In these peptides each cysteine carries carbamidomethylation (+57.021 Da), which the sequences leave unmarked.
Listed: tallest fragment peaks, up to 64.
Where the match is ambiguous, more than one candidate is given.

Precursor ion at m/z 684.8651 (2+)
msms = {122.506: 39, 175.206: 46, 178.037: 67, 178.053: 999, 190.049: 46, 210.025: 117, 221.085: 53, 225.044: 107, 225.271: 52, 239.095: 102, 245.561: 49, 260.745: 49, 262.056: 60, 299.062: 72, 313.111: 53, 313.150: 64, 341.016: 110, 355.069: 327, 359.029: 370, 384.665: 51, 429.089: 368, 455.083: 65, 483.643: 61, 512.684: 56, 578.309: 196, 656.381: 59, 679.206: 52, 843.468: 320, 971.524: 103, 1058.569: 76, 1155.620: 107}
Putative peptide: VNPSGAPAVATGATR - 90%
Formula: C57H97N19O20
Calculated monoisotopic mass: 1367.7157 Da
Share of listed intensity explained: 19%
Protein match: Rapsynoid (pins, Q9NFR7)
Precursor neutral mass: 1367.716 Da
Stretches of unproven order: V1-N2, G5-A6, P7-R15
Assignments:
- y13 2+, 578.309
- y9, 843.468
- y11, 971.524
- y12, 1058.569
- y13, 1155.620

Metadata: Species of origin: Drosophila melanogaster. The study identifies proteins that bind Vha68-3 in Drosophila S2 cells. HA-tagged Vha68-3 was expressed and immunoprecipitated with anti-HA beads, and bound proteins were identified by label-free LC-MS/MS and compared with a control immunoprecipitation. The sample: strain: S2 cell line; material: cells; extract: anti-HA immunoprecipitate, in-gel digest. The enzyme used for digestion was trypsin. Instrument of acquisition: Orbitrap Fusion Lumos. Peaks come from MaxQuant's processed lists, in which most multiply charged fragments are given as 1+.